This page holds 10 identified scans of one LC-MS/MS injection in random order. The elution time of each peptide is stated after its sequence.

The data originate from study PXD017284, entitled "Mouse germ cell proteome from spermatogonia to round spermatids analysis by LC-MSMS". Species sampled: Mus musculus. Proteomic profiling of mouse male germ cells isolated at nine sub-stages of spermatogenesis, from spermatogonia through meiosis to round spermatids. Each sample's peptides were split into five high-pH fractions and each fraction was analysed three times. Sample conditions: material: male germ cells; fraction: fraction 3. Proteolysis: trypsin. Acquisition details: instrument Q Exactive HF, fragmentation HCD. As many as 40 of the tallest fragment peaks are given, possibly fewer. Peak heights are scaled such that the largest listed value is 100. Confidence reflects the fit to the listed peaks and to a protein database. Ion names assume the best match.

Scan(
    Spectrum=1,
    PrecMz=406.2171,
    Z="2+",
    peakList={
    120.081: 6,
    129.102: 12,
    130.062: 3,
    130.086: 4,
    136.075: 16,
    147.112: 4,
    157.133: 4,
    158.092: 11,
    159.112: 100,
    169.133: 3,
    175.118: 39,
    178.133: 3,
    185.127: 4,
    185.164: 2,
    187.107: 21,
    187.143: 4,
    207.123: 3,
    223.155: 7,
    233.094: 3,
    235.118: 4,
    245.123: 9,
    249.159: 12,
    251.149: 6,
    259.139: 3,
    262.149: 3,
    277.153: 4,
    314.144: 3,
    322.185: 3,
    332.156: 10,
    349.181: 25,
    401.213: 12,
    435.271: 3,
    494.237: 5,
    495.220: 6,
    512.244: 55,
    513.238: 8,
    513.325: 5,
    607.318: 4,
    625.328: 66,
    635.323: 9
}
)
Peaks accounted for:
- y1 +R, 175.118
- y2 +S, 262.149
- y3 +S, 349.181
- y4 +Y, 512.244
- y5 +I, 625.328
- b2 +SV, 187.107
- y1-NH3, 158.092
- y2-NH3, 245.123
- y3-NH3, 332.156
- y4-H2O, 494.237
- y4-NH3, 495.220
- y5-H2O, 607.318
- a2, 159.112
- internal IY-CO, 249.159
- internal IY, 277.153
- imm(Y), 136.075
Putative IDs:
- SVIYSSR (high)
tR = 20.9 min

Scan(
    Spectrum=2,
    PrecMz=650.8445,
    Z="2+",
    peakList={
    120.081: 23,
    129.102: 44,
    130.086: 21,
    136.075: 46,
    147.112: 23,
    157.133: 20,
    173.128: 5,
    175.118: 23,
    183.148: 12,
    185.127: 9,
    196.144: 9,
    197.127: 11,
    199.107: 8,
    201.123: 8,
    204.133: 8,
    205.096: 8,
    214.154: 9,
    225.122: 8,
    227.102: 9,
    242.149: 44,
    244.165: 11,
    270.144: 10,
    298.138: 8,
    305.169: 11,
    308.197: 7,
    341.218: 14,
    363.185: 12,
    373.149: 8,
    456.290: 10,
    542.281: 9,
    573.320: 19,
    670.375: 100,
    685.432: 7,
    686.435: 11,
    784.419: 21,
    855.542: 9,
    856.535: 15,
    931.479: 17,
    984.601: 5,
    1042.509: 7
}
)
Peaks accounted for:
- y1 +K, 147.112
- y3 +SE, 363.185
- y5 +PL, 573.320
- y6 +P, 670.375
- y7 +N, 784.419
- y8 +F, 931.479
- b3 +GAI, 242.149
- y1-H2O, 129.102
- y1-NH3, 130.086
- y9-NH3, 1042.509
- a3, 214.154
- internal AI-CO, 157.133
- internal LS-CO, 173.128
- internal AI, 185.127
- internal LS, 201.123
- internal PPL, 308.197
- imm(F), 120.081
Putative IDs:
- GAIQFNPPLSEK (high)
tR = 54.2 min

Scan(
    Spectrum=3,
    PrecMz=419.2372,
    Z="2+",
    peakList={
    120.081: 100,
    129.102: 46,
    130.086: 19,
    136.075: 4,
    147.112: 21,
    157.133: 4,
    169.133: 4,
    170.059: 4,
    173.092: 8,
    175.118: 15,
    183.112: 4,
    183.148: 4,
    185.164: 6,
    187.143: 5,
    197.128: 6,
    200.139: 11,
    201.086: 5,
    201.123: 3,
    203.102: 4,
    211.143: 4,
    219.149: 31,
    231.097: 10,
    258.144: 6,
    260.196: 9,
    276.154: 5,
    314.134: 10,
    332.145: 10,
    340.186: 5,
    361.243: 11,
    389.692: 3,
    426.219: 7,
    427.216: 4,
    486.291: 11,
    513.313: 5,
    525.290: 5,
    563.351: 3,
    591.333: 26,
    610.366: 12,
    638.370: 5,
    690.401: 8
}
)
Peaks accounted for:
- y1 +K, 147.112
- y2 +L, 260.196
- y3 +T, 361.243
- y5 +TE, 591.333
- y6 +V, 690.401
- y1-H2O, 129.102
- y1-NH3, 130.086
- a2, 219.149
- internal VT-H2O, 183.112
- internal VT, 201.123
- internal TE-CO, 203.102
- internal TE, 231.097
- internal TET-H2O, 314.134
- internal TET, 332.145
- imm(F), 120.081
Putative IDs:
- FVTETLK (high)
tR = 32.4 min

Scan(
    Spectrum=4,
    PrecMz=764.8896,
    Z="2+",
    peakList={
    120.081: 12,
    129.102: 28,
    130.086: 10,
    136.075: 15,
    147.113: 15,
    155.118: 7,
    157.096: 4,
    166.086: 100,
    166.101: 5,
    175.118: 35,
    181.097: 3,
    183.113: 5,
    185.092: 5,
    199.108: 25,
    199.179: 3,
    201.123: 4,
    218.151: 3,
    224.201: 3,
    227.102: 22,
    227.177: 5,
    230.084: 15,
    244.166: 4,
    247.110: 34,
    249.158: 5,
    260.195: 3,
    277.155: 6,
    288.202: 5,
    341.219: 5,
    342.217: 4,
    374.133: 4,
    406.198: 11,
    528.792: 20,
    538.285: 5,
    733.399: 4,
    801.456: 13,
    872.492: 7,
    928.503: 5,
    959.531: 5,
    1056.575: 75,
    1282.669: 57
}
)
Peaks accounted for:
- y1 +R, 175.118
- y2 +L, 288.202
- y8, 801.456
- y9 +A, 872.492
- y10 +S, 959.531
- y11 +P, 1056.575
- y11^2, 528.792
- y13 +PE, 1282.669
- b2 +VM[+15.9949], 247.110
- b2-CH4SO, 183.113
- internal PS-CO, 157.096
- internal PS, 185.092
- internal PE-CO, 199.108
- internal LL-CO, 199.179
- internal PE, 227.102
- internal LL, 227.177
Putative IDs:
- VM[+15.9949]PEPSAGSAQGLLR (high)
tR = 45.0 min

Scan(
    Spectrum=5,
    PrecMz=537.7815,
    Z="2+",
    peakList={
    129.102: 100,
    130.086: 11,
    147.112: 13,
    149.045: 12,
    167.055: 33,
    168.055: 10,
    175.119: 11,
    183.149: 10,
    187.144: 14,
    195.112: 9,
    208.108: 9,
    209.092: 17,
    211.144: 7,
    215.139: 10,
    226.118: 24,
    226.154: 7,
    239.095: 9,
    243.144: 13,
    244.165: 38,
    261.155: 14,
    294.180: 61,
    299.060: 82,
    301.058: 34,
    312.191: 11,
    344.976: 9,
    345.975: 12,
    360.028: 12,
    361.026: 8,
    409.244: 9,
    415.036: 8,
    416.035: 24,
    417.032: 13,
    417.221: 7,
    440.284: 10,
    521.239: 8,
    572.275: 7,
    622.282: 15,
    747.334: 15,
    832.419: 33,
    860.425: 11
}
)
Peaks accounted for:
- y1 +K, 147.112
- y2 +N, 261.155
- y4 +ME, 521.239
- y5 +T, 622.282
- y7 +PL, 832.419
- b2 +KN, 243.144
- y1-H2O, 129.102
- y1-NH3, 130.086
- b2-NH3, 226.118
Putative IDs:
- KNPLTMENK (high)
tR = 21.4 min

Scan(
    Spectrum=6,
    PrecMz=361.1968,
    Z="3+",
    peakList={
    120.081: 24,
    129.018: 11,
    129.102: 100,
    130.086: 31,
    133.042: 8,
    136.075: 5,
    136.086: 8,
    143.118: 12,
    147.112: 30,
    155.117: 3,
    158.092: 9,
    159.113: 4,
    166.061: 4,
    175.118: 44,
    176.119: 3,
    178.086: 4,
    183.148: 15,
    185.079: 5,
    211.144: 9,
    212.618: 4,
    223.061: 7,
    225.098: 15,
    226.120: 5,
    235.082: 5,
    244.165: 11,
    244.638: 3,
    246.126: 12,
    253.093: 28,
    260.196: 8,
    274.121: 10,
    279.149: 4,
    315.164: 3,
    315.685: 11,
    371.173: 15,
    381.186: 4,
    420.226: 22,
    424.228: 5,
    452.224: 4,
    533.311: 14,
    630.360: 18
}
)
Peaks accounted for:
- y1 +K, 147.112
- y2 +L, 260.196
- y3 +C[+57.0215], 420.226
- y4 +I, 533.311
- y5 +P, 630.360
- y5^2, 315.685
- b3 +AKD, 315.164
- b4 +H, 452.224
- y1-H2O, 129.102
- y1-NH3, 130.086
- a4, 424.228
- internal PIC[+57.0215], 371.173
- internal KDH, 381.186
- imm(C(cam)), 133.042
Putative IDs:
- AKDHPIC[+57.0215]LK (high)
tR = 16.7 min

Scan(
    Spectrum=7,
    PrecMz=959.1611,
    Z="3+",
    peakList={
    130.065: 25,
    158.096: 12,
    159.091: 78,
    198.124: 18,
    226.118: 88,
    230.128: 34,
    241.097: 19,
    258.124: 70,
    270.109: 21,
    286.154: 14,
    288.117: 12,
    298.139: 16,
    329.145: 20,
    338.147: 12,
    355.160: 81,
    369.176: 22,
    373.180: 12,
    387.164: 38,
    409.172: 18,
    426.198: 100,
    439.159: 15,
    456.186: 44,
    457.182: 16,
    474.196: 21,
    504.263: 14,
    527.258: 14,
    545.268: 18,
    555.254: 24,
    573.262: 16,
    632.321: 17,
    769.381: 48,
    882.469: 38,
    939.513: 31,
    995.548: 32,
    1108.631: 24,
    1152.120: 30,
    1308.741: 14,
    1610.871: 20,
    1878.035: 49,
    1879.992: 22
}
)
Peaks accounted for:
- y4, 504.263
- y5 +Q, 632.321
- y6 +H, 769.381
- y7 +L, 882.469
- y8 +I, 995.548
- y9 +I, 1108.631
- y11 +SL, 1308.741
- y14 +SNT, 1610.871
- y17 +PGL, 1878.035
- y17^2, 939.513
- y21^2, 1152.120
- b2 +WA, 258.124
- b3 +E, 387.164
- b4 +S, 474.196
- b5 +V, 573.262
- b4-H2O, 456.186
- b5-H2O, 555.254
- a2, 230.128
- a5, 545.268
- internal PQ-CO, 198.124
- internal PQ, 226.118
- internal AES-H2O, 270.109
- internal AES, 288.117
- internal EAP, 298.139
- internal QEA, 329.145
- internal PQE, 355.160
- internal PQEA, 426.198
- imm(W), 159.091
Putative IDs:
- WAESVPQEAPGLSNTSLIILHQLEDK (high)
tR = 81.0 min

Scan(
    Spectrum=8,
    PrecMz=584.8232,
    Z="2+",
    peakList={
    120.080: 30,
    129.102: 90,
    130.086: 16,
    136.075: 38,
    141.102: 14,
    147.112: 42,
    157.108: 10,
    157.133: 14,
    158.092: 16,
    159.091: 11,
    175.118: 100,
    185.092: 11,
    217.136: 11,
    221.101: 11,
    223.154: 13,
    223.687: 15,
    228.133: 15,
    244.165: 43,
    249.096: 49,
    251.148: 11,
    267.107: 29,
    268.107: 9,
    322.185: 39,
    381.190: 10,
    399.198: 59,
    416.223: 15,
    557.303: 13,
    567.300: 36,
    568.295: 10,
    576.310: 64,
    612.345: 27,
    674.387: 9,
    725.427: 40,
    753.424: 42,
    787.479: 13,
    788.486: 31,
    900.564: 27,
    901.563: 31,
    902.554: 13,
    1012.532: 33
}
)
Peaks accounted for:
- y1 +R, 175.118
- y4 +PGS, 416.223
- y6 +PV, 612.345
- y7 +L, 725.427
- y10 +GET, 1012.532
- b5, 557.303
- b7 +PV, 753.424
- y1-H2O, 157.108
- y1-NH3, 158.092
- y4-NH3, 399.198
- p-NH3^2, 576.310
Putative IDs:
- RGETLPVPGSR (high)
tR = 28.9 min

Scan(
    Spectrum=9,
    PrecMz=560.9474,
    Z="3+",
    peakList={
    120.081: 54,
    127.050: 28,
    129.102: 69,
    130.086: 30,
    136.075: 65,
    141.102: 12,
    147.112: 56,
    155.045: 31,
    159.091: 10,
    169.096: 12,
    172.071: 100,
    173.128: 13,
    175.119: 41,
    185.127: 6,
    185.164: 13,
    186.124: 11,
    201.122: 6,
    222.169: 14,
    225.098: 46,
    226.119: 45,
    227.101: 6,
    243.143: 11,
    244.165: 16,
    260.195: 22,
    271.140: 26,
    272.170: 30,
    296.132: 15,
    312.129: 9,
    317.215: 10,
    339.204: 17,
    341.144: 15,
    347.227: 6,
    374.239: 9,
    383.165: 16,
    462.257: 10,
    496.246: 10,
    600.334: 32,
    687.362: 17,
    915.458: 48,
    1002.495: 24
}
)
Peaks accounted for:
- y1 +K, 147.112
- y2 +I, 260.195
- y3 +N, 374.239
- y5 +PE, 600.334
- y6 +S, 687.362
- y8 +PM, 915.458
- y9 +S, 1002.495
- b2 +GN, 172.071
- b3 +V, 271.140
- y1-H2O, 129.102
- y1-NH3, 130.086
- b2-NH3, 155.045
- a3, 243.143
- internal LA, 185.127
- internal SH, 225.098
- internal PE, 227.101
- internal ASH, 296.132
- internal SHS, 312.129
- internal PEN, 341.144
- internal ASHS, 383.165
Putative IDs:
- GNVLASHSPMSPENIK (high)
tR = 41.4 min

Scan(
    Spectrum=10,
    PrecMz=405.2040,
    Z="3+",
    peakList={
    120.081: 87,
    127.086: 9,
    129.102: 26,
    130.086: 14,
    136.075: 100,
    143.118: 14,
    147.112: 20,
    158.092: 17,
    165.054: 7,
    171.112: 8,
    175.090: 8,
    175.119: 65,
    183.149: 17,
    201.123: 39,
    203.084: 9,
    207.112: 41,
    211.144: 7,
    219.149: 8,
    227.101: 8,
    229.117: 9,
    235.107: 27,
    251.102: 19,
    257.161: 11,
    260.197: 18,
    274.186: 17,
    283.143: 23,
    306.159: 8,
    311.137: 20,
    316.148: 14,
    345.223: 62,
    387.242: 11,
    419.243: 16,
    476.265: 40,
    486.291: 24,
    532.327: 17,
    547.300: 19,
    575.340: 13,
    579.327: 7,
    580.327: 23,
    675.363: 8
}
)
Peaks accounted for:
- y1 +R, 175.119
- y2 +V, 274.186
- y3 +A, 345.223
- y4 +M, 476.265
- y5 +A, 547.300
- y7 +AG, 675.363
- b2 +YF, 311.137
- y1-NH3, 158.092
- y2-NH3, 257.161
- a2, 283.143
- internal AV-CO, 143.118
- internal AV, 171.112
- internal AM-CO, 175.090
- internal VE-CO, 201.123
- internal AM, 203.084
- internal VE, 229.117
- imm(F), 120.081
- imm(Y), 136.075
Putative IDs:
- YFVEAGAMAVR (high)
tR = 52.6 min